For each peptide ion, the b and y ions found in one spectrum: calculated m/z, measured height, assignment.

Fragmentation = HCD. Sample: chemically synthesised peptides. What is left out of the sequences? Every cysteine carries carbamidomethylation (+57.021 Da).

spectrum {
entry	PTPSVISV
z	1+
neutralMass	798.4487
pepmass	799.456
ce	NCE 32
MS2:
#1 702.403 = 91 (y7)
#2 682.377 = 131 (b7)
#3 601.356 = 1000 (y6)
#4 595.345 = 475 (b6)
#5 482.261 = 596 (b5)
#6 383.193 = 374 (b4)
#7 318.202 = 101 (y3)
#8 205.118 = 101 (y2)
#9 199.108 = 465 (b2)
}

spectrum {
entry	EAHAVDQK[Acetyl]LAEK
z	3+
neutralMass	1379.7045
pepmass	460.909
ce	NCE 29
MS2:
#1 921.442 = 140 (b8)
#2 758.441 = 20 (y6)
#3 751.337 = 220 (b7)
#4 630.382 = 300 (y5)
#5 626.338 = 370 (y11++)
#6 623.278 = 190 (b6)
#7 508.251 = 170 (b5)
#8 461.225 = 160 (b8++)
#9 460.277 = 1000 (y4)
#10 409.183 = 220 (b4)
#11 347.193 = 590 (y3)
#12 338.146 = 160 (b3)
#13 315.695 = 70 (y5++)
#14 276.155 = 240 (y2)
#15 201.087 = 140 (b2)
#16 147.113 = 580 (y1)
}

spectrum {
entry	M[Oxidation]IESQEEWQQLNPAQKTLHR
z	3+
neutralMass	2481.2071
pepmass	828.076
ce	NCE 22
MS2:
#1 1168.093 = 50 (y19++)
#2 1154.555 = 40 (b19++)
#3 1111.551 = 1000 (y18++)
#4 1049.424 = 30 (b8)
#5 1047.030 = 640 (y17++)
#6 1003.514 = 130 (y16++)
#7 939.484 = 280 (y15++)
#8 874.963 = 130 (y14++)
#9 863.345 = 30 (b7)
#10 810.442 = 130 (y13++)
#11 734.303 = 40 (b6)
#12 717.402 = 70 (y12++)
#13 654.405 = 20 (y5)
#14 653.373 = 50 (y11++)
#15 605.260 = 60 (b5)
#16 589.344 = 60 (y10++)
#17 532.802 = 60 (y9++)
#18 477.201 = 40 (b4)
#19 475.780 = 130 (y8++)
#20 390.169 = 340 (b3)
#21 312.178 = 20 (y2)
#22 261.127 = 420 (b2)
#23 175.119 = 30 (y1)
}

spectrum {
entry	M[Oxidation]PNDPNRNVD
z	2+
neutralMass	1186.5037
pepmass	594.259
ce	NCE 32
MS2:
#1 1040.476 = 150 (y9)
#2 955.405 = 70 (b8)
#3 943.423 = 250 (y8)
#4 829.380 = 280 (y7)
#5 714.353 = 1000 (y6)
#6 617.300 = 70 (y5)
#7 527.740 = 90 (b9++)
#8 520.741 = 130 (y9++)
#9 503.257 = 40 (y4)
#10 478.206 = 150 (b8++)
#11 474.165 = 100 (b4)
#12 359.138 = 30 (b3)
#13 357.680 = 50 (y6++)
#14 245.095 = 140 (b2)
#15 134.045 = 60 (y1)
}

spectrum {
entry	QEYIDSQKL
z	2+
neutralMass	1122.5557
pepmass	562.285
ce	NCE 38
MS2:
#1 995.504 = 20 (y8)
#2 866.462 = 120 (y7)
#3 864.373 = 20 (b7)
#4 703.398 = 210 (y6)
#5 590.314 = 620 (y5)
#6 534.256 = 20 (b4)
#7 496.738 = 70 (b8++)
#8 475.287 = 310 (y4)
#9 421.172 = 190 (b3)
#10 388.255 = 80 (y3)
#11 260.197 = 1000 (y2)
#12 258.108 = 370 (b2)
#13 132.102 = 70 (y1)
}

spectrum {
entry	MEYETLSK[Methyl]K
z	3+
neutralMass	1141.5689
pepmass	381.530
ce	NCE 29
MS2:
#1 882.493 = 50 (y7)
#2 719.430 = 580 (y6)
#3 654.244 = 10 (b5)
#4 590.387 = 980 (y5)
#5 553.196 = 30 (b4)
#6 506.271 = 100 (y8++)
#7 489.340 = 560 (y4)
#8 441.750 = 200 (y7++)
#9 424.154 = 100 (b3)
#10 376.255 = 1000 (y3)
#11 360.219 = 60 (y6++)
#12 295.697 = 80 (y5++)
#13 289.223 = 180 (y2)
#14 261.090 = 300 (b2)
#15 245.173 = 50 (y4++)
#16 188.631 = 10 (y3++)
#17 147.113 = 110 (y1)
}

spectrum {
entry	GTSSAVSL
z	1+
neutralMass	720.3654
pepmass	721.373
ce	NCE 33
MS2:
#1 590.278 = 130 (b7)
#2 503.246 = 413 (b6)
#3 404.178 = 1000 (b5)
#4 318.202 = 217 (y3)
#5 246.108 = 565 (b3)
#6 219.134 = 696 (y2)
#7 159.076 = 413 (b2)
}